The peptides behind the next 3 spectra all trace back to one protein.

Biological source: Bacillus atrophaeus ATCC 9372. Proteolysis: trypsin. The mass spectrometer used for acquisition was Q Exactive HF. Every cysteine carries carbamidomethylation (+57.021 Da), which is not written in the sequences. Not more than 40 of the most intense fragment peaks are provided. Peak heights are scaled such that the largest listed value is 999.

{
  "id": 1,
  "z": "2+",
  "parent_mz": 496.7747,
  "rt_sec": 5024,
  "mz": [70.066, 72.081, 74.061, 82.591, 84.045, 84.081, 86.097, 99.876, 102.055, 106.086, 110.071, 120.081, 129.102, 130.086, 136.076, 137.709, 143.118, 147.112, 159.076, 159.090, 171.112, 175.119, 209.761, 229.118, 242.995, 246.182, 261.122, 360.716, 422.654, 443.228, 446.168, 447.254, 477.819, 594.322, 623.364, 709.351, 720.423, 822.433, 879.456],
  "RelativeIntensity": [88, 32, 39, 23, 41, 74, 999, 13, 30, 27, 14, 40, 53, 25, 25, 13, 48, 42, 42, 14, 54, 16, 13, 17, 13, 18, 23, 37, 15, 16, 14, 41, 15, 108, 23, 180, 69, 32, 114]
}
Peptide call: LGIDFSNVK [0.99]
Fragment annotation: 72.081 is immonium V, 84.081 is immonium K-NH3, 86.097 is immonium L/I, 120.081 is immonium F, 129.102 is y1-H2O, 130.086 is y1-NH3, 143.118 is a2, 147.112 is y1, 171.112 is b2, 229.118 is int. ID, 246.182 is y2, 447.254 is y4, 594.322 is y5, 709.351 is y6, 822.433 is y7, 879.456 is y8

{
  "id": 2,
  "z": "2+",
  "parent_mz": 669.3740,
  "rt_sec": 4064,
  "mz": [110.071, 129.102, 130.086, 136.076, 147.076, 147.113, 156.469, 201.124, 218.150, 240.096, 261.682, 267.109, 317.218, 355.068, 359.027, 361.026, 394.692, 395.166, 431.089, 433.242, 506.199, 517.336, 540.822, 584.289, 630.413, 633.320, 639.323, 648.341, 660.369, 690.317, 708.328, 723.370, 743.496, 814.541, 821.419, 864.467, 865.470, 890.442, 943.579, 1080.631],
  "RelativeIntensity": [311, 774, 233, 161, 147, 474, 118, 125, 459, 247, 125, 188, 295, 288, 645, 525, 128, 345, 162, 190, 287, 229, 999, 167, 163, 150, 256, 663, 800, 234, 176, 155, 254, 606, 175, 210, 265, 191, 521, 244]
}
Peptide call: EQHEALISIVAK [0.99]
Fragment annotation: 110.071 is immonium H, 129.102 is y1-H2O, 130.086 is y1-NH3, 147.113 is y1, 201.124 is y2-NH3, 218.150 is y2, 240.096 is b2-H2O, 267.109 is int. HE, 317.218 is y3, 395.166 is b3, 506.199 is b4-H2O, 517.336 is y5, 540.822 is y10 2+, 630.413 is y6, 660.369 is parent-H2O 2+, 690.317 is b6-H2O, 708.328 is b6, 743.496 is y7, 814.541 is y8, 821.419 is b7, 890.442 is b8-H2O, 943.579 is y9, 1080.631 is y10

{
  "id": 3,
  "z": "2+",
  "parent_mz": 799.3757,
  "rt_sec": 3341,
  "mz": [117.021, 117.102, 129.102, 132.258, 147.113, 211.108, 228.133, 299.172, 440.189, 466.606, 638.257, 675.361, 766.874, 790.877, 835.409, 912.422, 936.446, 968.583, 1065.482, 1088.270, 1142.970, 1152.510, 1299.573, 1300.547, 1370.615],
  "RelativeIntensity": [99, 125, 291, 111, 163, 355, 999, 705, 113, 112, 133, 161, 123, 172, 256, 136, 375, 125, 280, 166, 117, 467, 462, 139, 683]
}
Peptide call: VQAFSETCSQEIAK [0.90]
Fragment annotation: 129.102 is y1-H2O, 147.113 is y1, 211.108 is b2-NH3, 228.133 is b2, 299.172 is b3, 675.361 is y6, 790.877 is parent-NH3 2+, 835.409 is y7, 936.446 is y8, 1065.482 is y9, 1152.510 is y10, 1299.573 is y11, 1370.615 is y12

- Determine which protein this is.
  Piezosome subunit (BATR1942_10695, A0ABN3ZBA1).

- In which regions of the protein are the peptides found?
  EQHEALISIVAK (49-60), VQAFSETCSQEIAK (108-121), LGIDFSNVK (256-264).

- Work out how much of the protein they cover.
  Together they cover 35 out of 283 residues (12%).